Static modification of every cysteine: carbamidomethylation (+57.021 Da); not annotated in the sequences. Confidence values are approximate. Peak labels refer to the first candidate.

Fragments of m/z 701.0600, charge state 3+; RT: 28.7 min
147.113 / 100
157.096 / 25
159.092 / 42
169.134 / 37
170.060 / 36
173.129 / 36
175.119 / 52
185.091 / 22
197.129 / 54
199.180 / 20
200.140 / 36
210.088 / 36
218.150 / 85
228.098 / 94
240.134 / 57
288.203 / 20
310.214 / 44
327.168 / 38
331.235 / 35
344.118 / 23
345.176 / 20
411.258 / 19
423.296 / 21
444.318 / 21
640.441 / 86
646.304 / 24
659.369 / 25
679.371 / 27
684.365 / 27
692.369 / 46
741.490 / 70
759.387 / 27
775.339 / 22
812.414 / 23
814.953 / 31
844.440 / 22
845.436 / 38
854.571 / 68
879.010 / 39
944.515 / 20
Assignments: 147.113: y1, 218.150: y2, 331.235: y3, 444.318: y4, 640.441: y6, 741.490: y7, 854.571: y8, 814.953: y15++, 879.010: y16++, 345.176: b3, 200.140: y2-H2O, 228.098: b2-H2O, 327.168: b3-H2O, 169.134: internal PV-CO, 197.129: internal PV, 310.214: internal PVL, 411.258: internal LTPV, 423.296: internal PVLL
Best candidate: (+43.01)-TTVKESATEEKLTPVLLAK [99%]
Modifications: carbamylation on the N-terminus
Elemental formula: C92H161N23O32
Theoretical neutral mass: 2100.1678 Da
Precursor error: -4.6 ppm
Protein's organism: Homo sapiens
Stretches of unproven order: T1-V3, E5-K11, P14-V15

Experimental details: In terms of species, the sample is from Homo sapiens. Digestion enzyme: trypsin. Frag. method: HCD.